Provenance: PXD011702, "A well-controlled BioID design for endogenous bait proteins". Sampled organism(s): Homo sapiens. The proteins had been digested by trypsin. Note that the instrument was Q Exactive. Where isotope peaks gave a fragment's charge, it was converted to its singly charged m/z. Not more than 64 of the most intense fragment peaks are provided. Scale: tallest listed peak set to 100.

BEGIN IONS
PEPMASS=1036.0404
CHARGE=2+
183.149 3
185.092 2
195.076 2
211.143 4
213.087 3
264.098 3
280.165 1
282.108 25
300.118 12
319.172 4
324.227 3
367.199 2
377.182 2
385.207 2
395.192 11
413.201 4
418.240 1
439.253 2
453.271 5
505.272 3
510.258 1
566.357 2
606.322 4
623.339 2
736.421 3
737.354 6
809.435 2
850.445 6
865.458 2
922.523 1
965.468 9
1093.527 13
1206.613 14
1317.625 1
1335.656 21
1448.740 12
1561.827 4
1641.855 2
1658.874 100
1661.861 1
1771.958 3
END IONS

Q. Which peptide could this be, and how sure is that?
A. DPSLPLLELQDIMTSVSGR
Confidence: secure, 99%

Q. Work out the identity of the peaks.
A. {"319.172": "y3", "418.240": "y4", "505.272": "y5", "606.322": "y6", "737.354": "y7", "850.445": "y8", "965.468": "y9", "1093.527": "y10", "1206.613": "y11", "1335.656": "y12", "1448.740": "y13", "1561.827": "y14", "1658.874": "y15", "1771.958": "y16", "213.087": "b2", "300.118": "b3", "413.201": "b4", "510.258": "b5", "623.339": "b6", "736.421": "b7", "865.458": "b8", "1641.855": "y15-NH3", "195.076": "b2-H2O", "282.108": "b3-H2O", "395.192": "b4-H2O", "185.092": "a2", "385.207": "a4", "183.149": "int(LP-CO)", "211.143": "int(LP)", "324.227": "int(LPL)", "453.271": "int(PLLE)", "566.357": "int(PLLEL)"}